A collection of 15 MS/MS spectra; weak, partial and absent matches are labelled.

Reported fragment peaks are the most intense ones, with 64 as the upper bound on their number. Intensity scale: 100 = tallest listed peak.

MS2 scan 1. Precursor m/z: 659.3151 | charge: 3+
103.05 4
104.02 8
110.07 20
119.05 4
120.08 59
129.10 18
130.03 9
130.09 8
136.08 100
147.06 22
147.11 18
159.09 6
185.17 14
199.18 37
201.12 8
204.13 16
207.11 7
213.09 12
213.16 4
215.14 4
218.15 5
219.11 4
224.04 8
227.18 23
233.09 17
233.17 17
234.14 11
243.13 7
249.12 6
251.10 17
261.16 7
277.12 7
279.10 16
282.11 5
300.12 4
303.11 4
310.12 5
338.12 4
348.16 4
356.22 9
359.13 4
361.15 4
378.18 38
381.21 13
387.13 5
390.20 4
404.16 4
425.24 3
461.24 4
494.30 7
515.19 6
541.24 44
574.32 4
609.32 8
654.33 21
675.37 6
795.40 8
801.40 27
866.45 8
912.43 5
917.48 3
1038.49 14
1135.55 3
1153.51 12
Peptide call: LLEFASPDC[+71.0371]QFIYC[+71.0371]GK [fairly confident]
Assignments: 120.08 imm(F); 129.10 y1-H2O; 130.09 y1-NH3; 136.08 imm(Y); 147.11 y1; 199.18 a2; 204.13 y2; 213.09 internal PD; 215.14 internal LE-CO; 219.11 internal FA; 227.18 b2; 233.17 internal FI-CO; 243.13 internal LE; 249.12 internal EF-CO; 261.16 internal FI; 277.12 internal EF; 282.11 internal SPD-H2O; 300.12 internal SPD; 303.11 internal C[+71.0371]Q; 310.12 internal YC[+71.0371]-CO; 338.12 internal YC[+71.0371]; 348.16 internal EFA; 356.22 b3; 361.15 y3-NH3; 378.18 y3; 387.13 internal PDC[+71.0371]; 390.20 internal LEF; 461.24 internal LEFA; 515.19 internal PDC[+71.0371]Q; 541.24 y4; 574.32 b5; 654.33 y5; 801.40 y6; 912.43 y7-NH3

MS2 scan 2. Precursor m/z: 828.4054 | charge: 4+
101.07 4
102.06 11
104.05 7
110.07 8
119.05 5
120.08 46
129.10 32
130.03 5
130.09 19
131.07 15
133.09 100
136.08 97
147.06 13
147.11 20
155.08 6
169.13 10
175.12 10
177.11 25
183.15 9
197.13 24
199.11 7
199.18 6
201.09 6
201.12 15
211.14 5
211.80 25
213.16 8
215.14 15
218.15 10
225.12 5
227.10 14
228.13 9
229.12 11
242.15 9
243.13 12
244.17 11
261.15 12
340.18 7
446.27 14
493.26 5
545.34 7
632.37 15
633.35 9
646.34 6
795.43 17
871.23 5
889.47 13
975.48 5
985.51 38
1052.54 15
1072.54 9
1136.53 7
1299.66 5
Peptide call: ELGFNLVGYGC[+71.0371]TTC[+71.0371]IGNSGPLSPEIEEAVAK [tentative]
Assignments: 102.06 a1; 120.08 imm(F); 129.10 y1-H2O; 130.09 y1-NH3; 136.08 imm(Y); 147.11 y1; 201.12 y2-NH3; 215.14 a2; 218.15 y2; 225.12 b2-H2O; 242.15 internal AVA; 243.13 b2; 340.18 internal PEI; 493.26 y9++; 646.34 y6; 975.48 b9-H2O; 985.51 y9; 1072.54 y10

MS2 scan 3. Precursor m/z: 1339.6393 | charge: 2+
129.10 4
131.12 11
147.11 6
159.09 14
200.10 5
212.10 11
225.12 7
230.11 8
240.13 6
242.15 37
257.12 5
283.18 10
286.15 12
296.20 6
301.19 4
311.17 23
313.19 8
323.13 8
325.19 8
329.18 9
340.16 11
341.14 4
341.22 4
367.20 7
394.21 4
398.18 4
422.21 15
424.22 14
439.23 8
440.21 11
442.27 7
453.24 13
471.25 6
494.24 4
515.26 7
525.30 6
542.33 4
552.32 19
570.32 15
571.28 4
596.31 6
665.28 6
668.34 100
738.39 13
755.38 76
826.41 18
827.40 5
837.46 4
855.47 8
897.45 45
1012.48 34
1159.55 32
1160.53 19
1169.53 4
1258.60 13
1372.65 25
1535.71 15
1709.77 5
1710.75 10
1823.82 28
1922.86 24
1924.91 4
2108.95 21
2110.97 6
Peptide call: LQAGTVWVNC[+71.0371]YNVFDAASPFGGYK [fairly confident]
Assignments: 129.10 y1-H2O; 147.11 y1; 159.09 imm(W); 200.10 internal QA; 212.10 internal AGT-H2O; 225.12 b2-NH3; 230.11 internal AGT; 242.15 b2; 257.12 internal QAG; 286.15 internal VW; 313.19 b3; 329.18 internal AGTV; 367.20 y3; 424.22 y4; 453.24 b5-H2O; 471.25 b5; 542.33 a6; 552.32 b6-H2O; 570.32 b6; 571.28 y5; 668.34 y6; 738.39 b7-H2O; 755.38 y7; 826.41 y8; 837.46 b8-H2O; 855.47 b8; 897.45 y9; 1012.48 y10; 1159.55 y11; 1258.60 y12; 1372.65 y13; 1535.71 y14; 1709.77 y15; 1823.82 y16; 1922.86 y17; 2108.95 y18

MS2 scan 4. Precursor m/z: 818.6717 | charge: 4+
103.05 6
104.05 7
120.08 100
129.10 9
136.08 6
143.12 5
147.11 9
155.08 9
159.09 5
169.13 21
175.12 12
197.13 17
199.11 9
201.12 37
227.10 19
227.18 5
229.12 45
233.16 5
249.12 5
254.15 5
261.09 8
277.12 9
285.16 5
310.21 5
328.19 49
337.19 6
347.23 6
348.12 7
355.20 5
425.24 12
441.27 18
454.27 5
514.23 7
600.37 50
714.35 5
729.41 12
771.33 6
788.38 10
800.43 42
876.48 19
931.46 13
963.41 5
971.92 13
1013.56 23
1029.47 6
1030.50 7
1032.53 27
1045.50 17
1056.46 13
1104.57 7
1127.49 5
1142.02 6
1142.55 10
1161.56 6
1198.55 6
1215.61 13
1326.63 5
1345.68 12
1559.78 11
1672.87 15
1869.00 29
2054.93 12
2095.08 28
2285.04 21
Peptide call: DLVILESMEFPEPVIDVAIEP(+15.99)KSKADQDK [fairly confident]
Stretches of unproven order: D1-L2, L5-E9, P11-E12, P13-V14, D16-V17, A18-I19, P21-D28
Assignments: 104.05 imm(M); 120.08 imm(F); 129.10 y1-H2O; 147.11 y1; 169.13 internal PV-CO; 197.13 internal PV; 199.11 internal PE-CO; 201.12 a2; 227.10 internal PE; 227.18 internal IL; 229.12 b2; 249.12 internal EF-CO; 261.09 internal ME; 277.12 internal EF; 310.21 internal PVI; 328.19 b3; 348.12 internal ESM; 425.24 internal PVID; 441.27 b4; 1030.50 b9; 1032.53 y9; 1161.56 y10; 1345.68 y12; 1559.78 y14; 1672.87 y15; 1869.00 y17; 2095.08 y19

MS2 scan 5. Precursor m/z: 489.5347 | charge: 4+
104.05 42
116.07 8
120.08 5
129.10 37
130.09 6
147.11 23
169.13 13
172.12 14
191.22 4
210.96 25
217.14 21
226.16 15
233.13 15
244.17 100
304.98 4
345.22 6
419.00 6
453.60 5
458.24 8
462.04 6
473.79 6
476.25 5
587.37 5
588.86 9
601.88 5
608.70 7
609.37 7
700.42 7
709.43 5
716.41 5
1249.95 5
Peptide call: M(+15.99)LLREEIRPLVIMTPK [fairly confident]
Stretches of unproven order: M1-I12
Assignments: 104.05 imm(M); 129.10 y1-H2O; 130.09 y1-NH3; 147.11 y1; 226.16 y2-H2O; 233.13 a2; 244.17 y2; 345.22 y3; 458.24 y4-H2O; 476.25 y4

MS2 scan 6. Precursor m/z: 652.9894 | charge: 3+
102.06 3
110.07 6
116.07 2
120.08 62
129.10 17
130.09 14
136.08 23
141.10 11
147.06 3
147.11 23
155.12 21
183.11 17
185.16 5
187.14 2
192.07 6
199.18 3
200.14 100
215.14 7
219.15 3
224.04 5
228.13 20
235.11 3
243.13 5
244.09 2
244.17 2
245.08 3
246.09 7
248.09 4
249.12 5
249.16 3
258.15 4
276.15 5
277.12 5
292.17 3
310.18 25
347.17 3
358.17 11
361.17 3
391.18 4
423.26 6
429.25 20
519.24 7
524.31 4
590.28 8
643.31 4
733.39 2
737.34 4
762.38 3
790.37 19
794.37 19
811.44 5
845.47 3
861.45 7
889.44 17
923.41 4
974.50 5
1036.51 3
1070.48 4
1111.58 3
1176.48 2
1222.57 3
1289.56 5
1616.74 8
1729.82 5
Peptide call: NIIEDFNHYC[+71.0371]ITLYK [fairly confident]
Assignments: 102.06 imm(E); 110.07 imm(H); 120.08 imm(F); 129.10 y1-H2O; 130.09 y1-NH3; 136.08 imm(Y); 147.11 y1; 187.14 internal IT-CO; 200.14 a2; 215.14 internal IT; 228.13 b2; 243.13 internal IE; 245.08 internal ED; 292.17 y2-H2O; 310.18 y2; 423.26 y3; 524.31 y4; 811.44 y6; 974.50 y7; 1111.58 y8; 1616.74 y12; 1729.82 y13

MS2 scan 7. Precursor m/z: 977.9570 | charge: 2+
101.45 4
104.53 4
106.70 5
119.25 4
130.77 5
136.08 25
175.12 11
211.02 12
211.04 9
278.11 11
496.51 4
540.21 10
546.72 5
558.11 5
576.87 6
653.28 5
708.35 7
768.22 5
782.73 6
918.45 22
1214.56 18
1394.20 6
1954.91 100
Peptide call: GGYFDLAPTDLGENC[+71.0371]RR [fairly confident]
Assignments: 136.08 imm(Y); 175.12 y1; 278.11 b3; 540.21 b5; 708.35 y12++; 918.45 y7; 1214.56 y10-NH3; 1954.91 p

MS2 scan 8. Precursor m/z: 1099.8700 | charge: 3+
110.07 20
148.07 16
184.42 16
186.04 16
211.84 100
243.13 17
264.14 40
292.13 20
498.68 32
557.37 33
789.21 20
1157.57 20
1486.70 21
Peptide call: QYIEM(+15.99)WANVPVEVHVASEFSYNMPLLSK [tentative] / QYIEMWANVPVEVHVASEFSYNM(+15.99)PLLSK [doubtful]
The fragments leave the site open.
Assignments under the best match: 110.07 imm(H); 264.14 a2; 292.13 b2; 557.37 y5; 1486.70 y13

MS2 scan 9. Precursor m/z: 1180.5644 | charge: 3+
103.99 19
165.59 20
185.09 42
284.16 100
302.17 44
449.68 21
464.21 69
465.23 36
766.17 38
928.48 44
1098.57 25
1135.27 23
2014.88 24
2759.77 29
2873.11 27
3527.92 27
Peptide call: TTVYIC[+71.0371]ENFAC[+71.0371]QQPTTNIEEAIHTLISSRD [tentative]
Assignments: 185.09 b2-H2O; 284.16 b3-H2O; 302.17 b3; 464.21 y4; 465.23 b4; 928.48 y8

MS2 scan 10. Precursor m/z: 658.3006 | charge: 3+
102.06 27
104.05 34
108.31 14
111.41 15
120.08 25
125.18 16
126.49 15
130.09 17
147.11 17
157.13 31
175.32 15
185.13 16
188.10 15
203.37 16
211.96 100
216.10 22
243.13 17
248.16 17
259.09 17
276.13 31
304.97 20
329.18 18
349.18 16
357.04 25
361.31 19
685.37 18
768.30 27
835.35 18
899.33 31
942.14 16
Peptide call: NTLFQVIEEMDEEM(+15.99)TK [tentative] / NTLFQVIEEM(+15.99)DEEMTK [doubtful]
The fragments leave the site open.
Assignments under the best match: 102.06 imm(E); 104.05 imm(M); 120.08 imm(F); 130.09 y1-NH3; 147.11 y1; 188.10 a2; 216.10 b2; 248.16 y2; 329.18 b3; 685.37 b6-H2O; 768.30 y6; 835.35 y7-CH4SO

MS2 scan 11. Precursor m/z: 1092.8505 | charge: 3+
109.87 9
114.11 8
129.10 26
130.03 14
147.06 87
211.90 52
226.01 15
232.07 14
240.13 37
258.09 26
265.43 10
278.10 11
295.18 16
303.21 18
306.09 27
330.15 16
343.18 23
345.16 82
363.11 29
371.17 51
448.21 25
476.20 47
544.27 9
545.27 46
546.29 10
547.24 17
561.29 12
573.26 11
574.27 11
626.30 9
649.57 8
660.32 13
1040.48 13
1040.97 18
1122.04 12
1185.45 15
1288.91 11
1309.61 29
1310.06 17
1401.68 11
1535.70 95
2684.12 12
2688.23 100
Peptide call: IGC[+71.0371]MIAATTTYPMTSKPEDVFAAMENERK [fairly confident]
Assignments: 129.10 y1-H2O; 303.21 y2; 330.15 internal PMT; 345.16 b3; 363.11 internal GC[+71.0371]M; 476.20 b4; 545.27 internal PMTSK; 546.29 y4; 660.32 b6; 1040.48 y18++; 1122.04 y19++; 1309.61 y11; 1535.70 y13; 2688.23 y24

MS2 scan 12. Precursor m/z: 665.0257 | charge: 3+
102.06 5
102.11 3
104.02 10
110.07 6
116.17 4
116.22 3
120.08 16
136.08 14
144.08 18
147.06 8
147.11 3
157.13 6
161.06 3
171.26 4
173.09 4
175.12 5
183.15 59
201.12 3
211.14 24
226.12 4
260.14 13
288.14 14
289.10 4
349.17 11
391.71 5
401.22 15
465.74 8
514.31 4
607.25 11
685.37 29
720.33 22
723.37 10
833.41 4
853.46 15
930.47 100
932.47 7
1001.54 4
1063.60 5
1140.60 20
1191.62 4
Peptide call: C[+71.0371]ILLGGGPAPLPLLEEC[+71.0371]R [fairly confident]
Assignments: 102.06 imm(E); 147.06 a1; 175.12 y1; 183.15 internal PL-CO; 211.14 internal PL; 226.12 internal GPA; 260.14 a2; 288.14 b2; 349.17 y2; 401.22 b3; 465.74 y7++; 514.31 b4; 607.25 y4; 685.37 b7; 720.33 y5; 833.41 y6; 853.46 b9; 930.47 y7; 1063.60 b11; 1140.60 y9

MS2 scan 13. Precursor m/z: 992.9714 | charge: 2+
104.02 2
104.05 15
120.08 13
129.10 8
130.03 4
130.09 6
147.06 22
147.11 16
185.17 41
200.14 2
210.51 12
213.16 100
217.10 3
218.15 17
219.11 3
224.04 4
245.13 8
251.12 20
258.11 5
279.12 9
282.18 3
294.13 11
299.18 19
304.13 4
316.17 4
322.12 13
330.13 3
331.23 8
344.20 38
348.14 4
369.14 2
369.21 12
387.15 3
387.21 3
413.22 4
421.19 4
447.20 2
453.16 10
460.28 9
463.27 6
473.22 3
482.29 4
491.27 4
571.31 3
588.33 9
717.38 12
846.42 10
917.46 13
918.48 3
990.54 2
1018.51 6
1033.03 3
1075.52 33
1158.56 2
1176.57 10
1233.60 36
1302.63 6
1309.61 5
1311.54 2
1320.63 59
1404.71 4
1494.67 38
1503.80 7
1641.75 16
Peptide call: VLMFC[+71.0371]SGTGTAEEQELAK [fairly confident]
Assignments: 104.05 imm(M); 120.08 imm(F); 129.10 y1-H2O; 130.09 y1-NH3; 147.11 y1; 185.17 a2; 200.14 y2-H2O; 213.16 b2; 218.15 y2; 245.13 internal LM; 251.12 internal MF-CO; 258.11 internal EQ; 279.12 internal MF; 294.13 internal FC[+71.0371]-CO; 322.12 internal FC[+71.0371]; 330.13 internal AEE; 331.23 y3; 344.20 b3; 387.15 internal EEQ; 453.16 internal MFC[+71.0371]; 460.28 y4; 463.27 a4; 491.27 b4; 571.31 y5-NH3; 588.33 y5; 717.38 y6; 846.42 y7; 917.46 y8; 1018.51 y9; 1075.52 y10; 1158.56 y11-H2O; 1176.57 y11; 1233.60 y12; 1320.63 y13; 1494.67 y14; 1641.75 y15

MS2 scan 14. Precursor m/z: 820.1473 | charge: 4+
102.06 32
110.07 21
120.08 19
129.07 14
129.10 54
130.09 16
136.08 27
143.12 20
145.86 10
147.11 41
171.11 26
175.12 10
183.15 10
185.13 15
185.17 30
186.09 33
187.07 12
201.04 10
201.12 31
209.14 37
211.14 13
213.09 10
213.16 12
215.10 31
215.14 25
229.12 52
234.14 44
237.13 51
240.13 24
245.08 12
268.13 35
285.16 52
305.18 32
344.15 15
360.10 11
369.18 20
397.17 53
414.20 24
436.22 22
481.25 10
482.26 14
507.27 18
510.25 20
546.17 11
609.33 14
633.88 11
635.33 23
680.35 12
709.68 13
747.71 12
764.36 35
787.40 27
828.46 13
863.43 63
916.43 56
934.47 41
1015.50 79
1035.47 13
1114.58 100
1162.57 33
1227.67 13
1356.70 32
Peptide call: HVSM(+15.99)ELGGHAPLIVDEDADIDLAVEQAMASK [fairly confident]
Stretches of unproven order: H1-V2, S3-A10, P11-I20, D21-L22, E25-Q26
Assignments: 102.06 imm(E); 110.07 imm(H); 129.10 y1-H2O; 130.09 y1-NH3; 147.11 y1; 209.14 a2; 234.14 y2; 237.13 b2; 305.18 y3; 344.15 internal VDE; 436.22 y4; 507.27 y5; 764.36 y7; 863.43 y8; 934.47 y9; 1035.47 b10; 1162.57 y11

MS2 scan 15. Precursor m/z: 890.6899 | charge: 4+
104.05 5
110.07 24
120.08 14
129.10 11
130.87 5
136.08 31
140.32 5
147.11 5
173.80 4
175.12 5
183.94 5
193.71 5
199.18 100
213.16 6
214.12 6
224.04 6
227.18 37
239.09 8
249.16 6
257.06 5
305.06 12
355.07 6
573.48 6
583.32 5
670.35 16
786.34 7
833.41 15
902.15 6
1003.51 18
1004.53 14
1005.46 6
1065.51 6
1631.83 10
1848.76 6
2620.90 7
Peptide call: LLYGDDVHVFFAEPTHSPC[+71.0371]MLLGLYSGLHEK [tentative]
Assignments: 104.05 imm(M); 110.07 imm(H); 120.08 imm(F); 129.10 y1-H2O; 136.08 imm(Y); 147.11 y1; 199.18 a2; 227.18 b2; 583.32 y5; 670.35 y6; 833.41 y7; 1003.51 y9; 1631.83 y14

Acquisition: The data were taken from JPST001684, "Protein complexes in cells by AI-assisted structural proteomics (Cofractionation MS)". In terms of species, the sample is from Bacillus subtilis subsp. subtilis str. 168. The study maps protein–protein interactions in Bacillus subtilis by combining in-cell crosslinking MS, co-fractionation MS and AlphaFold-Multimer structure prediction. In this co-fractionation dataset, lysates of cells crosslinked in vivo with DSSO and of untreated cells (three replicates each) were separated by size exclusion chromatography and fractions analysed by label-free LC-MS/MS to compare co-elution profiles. The proteins were cleaved with trypsin. Spectra were acquired on Q Exactive.